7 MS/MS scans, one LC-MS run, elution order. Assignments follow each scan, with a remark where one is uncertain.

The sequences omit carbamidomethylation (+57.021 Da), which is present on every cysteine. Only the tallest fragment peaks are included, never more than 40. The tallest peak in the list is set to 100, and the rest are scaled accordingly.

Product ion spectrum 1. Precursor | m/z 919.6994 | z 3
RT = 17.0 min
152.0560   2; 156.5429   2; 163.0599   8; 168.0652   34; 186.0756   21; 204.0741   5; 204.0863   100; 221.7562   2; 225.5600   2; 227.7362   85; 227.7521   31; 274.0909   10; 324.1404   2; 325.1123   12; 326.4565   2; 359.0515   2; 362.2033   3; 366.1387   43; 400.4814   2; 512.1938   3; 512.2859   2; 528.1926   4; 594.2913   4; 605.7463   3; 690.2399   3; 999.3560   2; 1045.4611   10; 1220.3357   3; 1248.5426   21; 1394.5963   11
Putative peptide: NSSYTMNTK carrying about 1712 Da of N-glycan of unsettled composition
Confidence: strong
Ion assignments: 362.2033 = y_3+, 594.2913 = y_5+, 168.0652 = HexNAc-2H2O, 186.0756 = HexNAc-H2O, 204.0863 = HexNAc, 366.1387 = HexHexNAc, 512.1938 = HexHexNAcFuc, 528.1926 = Hex2HexNAc, 1045.4611 = Y0+, 1248.5426 = Y1+, 1394.5963 = Y1+Fuc+

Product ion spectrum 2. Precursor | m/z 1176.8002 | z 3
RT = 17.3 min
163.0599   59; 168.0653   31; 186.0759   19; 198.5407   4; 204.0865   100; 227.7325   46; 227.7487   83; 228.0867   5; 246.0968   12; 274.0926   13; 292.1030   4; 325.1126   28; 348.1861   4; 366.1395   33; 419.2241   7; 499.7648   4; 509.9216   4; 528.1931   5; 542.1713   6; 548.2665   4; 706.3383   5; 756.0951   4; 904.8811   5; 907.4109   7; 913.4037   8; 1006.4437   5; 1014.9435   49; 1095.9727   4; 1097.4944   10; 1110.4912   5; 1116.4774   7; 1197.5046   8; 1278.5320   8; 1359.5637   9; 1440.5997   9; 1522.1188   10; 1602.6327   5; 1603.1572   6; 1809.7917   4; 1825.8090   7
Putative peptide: TSDTGDQTISNGTEANSK, glycosylated (about 1703 Da of glycan, composition uncertain)
Confidence: strong
Ion assignments: 348.1861 = y_3+, 419.2241 = y_4+, 548.2665 = y_5+, 706.3383 = y_7+, 907.4109 = y_9+, 1006.4437 = b_10+, 1278.5320 = b_13+, 168.0653 = HexNAc-2H2O, 186.0759 = HexNAc-H2O, 204.0865 = HexNAc, 366.1395 = HexHexNAc, 528.1931 = Hex2HexNAc, 913.4037 = Y0++, 1014.9435 = Y1++, 1116.4774 = Y2++, 1197.5046 = Y3++, 1359.5637 = Y5++, 1825.8090 = Y0+

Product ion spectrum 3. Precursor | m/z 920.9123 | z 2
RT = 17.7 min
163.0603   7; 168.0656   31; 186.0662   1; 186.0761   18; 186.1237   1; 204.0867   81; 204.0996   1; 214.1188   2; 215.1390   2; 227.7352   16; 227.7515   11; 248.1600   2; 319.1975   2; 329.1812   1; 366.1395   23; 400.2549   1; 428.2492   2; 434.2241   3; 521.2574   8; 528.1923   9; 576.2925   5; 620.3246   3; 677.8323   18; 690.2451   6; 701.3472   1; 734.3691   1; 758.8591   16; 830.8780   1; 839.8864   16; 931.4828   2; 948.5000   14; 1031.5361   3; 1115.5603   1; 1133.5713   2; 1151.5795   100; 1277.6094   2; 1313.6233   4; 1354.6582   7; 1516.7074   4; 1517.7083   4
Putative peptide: ITN[Glycan:HexNAc2Hex3]VSDATK
Confidence: strong
Modifications: an N-glycan of composition HexNAc2Hex3 on N3 | Formula: C73H125N13O41 | Cleavages seen: 6 of 8
Ion assignments: 248.1600 = y_2+, 319.1975 = y_3+, 434.2241 = y_4+, 521.2574 = y_5+, 620.3246 = y_6+, 734.3691 = y_7+, 215.1390 = b_2+, 329.1812 = b_3+, 428.2492 = b_4+, 701.3472 = b_7+, 400.2549 = a_4+, 168.0656 = HexNAc-2H2O, 186.0761 = HexNAc-H2O, 204.0867 = HexNAc, 366.1395 = HexHexNAc, 528.1923 = Hex2HexNAc, 576.2925 = Y1++, 677.8323 = Y2++, 758.8591 = Y3++, 839.8864 = Y4++, 948.5000 = Y0+, 1151.5795 = Y1+, 1354.6582 = Y2+, 1516.7074 = Y3+, 186.1237 = int(NV-CO), 214.1188 = int(NV), 1517.7083 = Y3+ isotope

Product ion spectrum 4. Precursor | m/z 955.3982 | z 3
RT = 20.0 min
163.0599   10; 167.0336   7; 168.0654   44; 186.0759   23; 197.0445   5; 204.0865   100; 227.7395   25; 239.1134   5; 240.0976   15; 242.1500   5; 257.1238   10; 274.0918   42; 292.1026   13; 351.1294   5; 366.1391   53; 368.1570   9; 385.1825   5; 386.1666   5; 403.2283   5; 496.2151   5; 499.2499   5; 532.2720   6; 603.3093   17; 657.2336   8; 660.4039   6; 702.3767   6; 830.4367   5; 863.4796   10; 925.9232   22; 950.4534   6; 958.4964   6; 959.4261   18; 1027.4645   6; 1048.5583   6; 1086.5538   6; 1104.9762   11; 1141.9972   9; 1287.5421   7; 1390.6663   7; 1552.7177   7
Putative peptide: no reliable match

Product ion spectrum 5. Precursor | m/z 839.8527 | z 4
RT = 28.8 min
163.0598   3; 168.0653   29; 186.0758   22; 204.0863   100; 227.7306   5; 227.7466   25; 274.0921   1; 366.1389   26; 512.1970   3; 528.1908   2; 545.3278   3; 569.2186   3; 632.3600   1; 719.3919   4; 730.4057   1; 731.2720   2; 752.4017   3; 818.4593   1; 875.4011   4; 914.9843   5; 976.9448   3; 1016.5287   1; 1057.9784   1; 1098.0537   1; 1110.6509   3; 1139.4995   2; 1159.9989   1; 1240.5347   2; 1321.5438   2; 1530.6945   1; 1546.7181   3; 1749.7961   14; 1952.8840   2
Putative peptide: GN[Glycan:HexNAc5Hex4Fuc1]YSCFVSSPSITK
Confidence: strong
Modifications: an N-glycan of composition HexNAc5Hex4Fuc1 on N2 | Formula: C137H218N22O72S | Cleavages seen: 4 of 13
Ion assignments: 545.3278 = y_5+, 632.3600 = y_6+, 719.3919 = y_7+, 818.4593 = y_8+, 168.0653 = HexNAc-2H2O, 186.0758 = HexNAc-H2O, 204.0863 = HexNAc, 366.1389 = HexHexNAc, 512.1970 = HexHexNAcFuc, 528.1908 = Hex2HexNAc, 875.4011 = Y1++, 976.9448 = Y2++, 1057.9784 = Y3++, 1546.7181 = Y0+, 1749.7961 = Y1+, 1952.8840 = Y2+

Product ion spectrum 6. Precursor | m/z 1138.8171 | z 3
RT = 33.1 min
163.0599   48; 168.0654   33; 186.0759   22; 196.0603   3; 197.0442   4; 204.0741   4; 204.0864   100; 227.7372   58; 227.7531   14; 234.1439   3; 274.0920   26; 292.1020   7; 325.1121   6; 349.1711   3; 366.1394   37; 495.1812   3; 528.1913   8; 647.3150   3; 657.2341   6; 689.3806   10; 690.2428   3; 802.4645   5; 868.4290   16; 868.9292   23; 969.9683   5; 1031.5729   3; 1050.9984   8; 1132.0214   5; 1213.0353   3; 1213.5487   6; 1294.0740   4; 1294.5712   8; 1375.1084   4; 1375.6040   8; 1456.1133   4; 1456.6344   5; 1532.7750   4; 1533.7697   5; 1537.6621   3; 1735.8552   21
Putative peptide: NCNLTQIGGLIDSK with an N-glycan of about 1882 Da, composition not settled
Confidence: strong
Ion assignments: 234.1439 = y_2+, 349.1711 = y_3+, 689.3806 = y_7+, 802.4645 = y_8+, 1031.5729 = y_10+, 168.0654 = HexNAc-2H2O, 186.0759 = HexNAc-H2O, 204.0864 = HexNAc, 274.0920 = NeuAc-H2O, 292.1020 = NeuAc, 366.1394 = HexHexNAc, 528.1913 = Hex2HexNAc, 657.2341 = HexHexNAcNeuAc, 868.4290 = Y1++, 969.9683 = Y2++, 1050.9984 = Y3++, 1132.0214 = Y4++, 1213.0353 = Y5++, 1532.7750 = Y0+, 1735.8552 = Y1+, 868.9292 = Y1++ isotope, 1533.7697 = Y0+ isotope

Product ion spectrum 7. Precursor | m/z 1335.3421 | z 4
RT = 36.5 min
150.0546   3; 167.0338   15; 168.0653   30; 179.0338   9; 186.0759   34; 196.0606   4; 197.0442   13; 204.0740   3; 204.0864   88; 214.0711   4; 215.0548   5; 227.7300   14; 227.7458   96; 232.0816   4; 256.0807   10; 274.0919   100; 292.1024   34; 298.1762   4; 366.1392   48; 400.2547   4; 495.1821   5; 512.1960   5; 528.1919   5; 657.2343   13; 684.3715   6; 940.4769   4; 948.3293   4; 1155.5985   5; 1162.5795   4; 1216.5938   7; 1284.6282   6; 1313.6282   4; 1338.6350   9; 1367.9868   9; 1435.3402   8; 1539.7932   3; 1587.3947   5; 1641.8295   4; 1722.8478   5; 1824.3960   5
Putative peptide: unknown

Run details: The peptides result from digestion with trypsin. Fragmentation type: HCD.